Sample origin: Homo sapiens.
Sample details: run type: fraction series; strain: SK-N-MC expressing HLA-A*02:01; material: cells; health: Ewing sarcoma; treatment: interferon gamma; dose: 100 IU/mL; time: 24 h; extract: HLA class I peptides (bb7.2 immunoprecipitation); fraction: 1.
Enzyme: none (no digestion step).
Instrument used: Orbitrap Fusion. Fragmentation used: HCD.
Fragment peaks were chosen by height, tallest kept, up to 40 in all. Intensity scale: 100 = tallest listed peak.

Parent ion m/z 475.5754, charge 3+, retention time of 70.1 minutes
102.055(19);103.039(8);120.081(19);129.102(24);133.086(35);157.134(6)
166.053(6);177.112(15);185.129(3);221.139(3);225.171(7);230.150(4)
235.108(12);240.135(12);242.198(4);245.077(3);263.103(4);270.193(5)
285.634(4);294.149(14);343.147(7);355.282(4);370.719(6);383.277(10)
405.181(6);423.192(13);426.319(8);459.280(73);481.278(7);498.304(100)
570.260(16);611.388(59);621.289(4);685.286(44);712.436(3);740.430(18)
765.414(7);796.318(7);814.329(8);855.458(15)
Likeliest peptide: RILDLEDFEKM(+15.99)
How sure: 99%
Alternative assignments: n/a
Mods: oxidation on M11
Elemental formula: C62H101N15O21S
Mass error: +1.9 ppm
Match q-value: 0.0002
Residues the ladder does not order: R1-I2
Fragment annotation: 102.055 = Imm-E | 120.081 = Imm-F | 166.053 = y1 | 230.150 = y2-CH4SO | 235.108 = internal DF-CO | 242.198 = a2 | 245.077 = internal ED | 263.103 = internal DF | 270.193 = b2 | 285.634 = y4^2 | 294.149 = y2 | 343.147 = y5^2 | 355.282 = a3 | 370.719 = b6^2 | 383.277 = b3 | 405.181 = y3-H2O | 423.192 = y3 | 481.278 = b4-NH3 | 498.304 = b4 | 570.260 = y4 | 611.388 = b5 | 621.289 = y5-CH4SO | 685.286 = y5 | 712.436 = a6 | 740.430 = b6 | 796.318 = y6-H2O | 814.329 = y6 | 855.458 = b7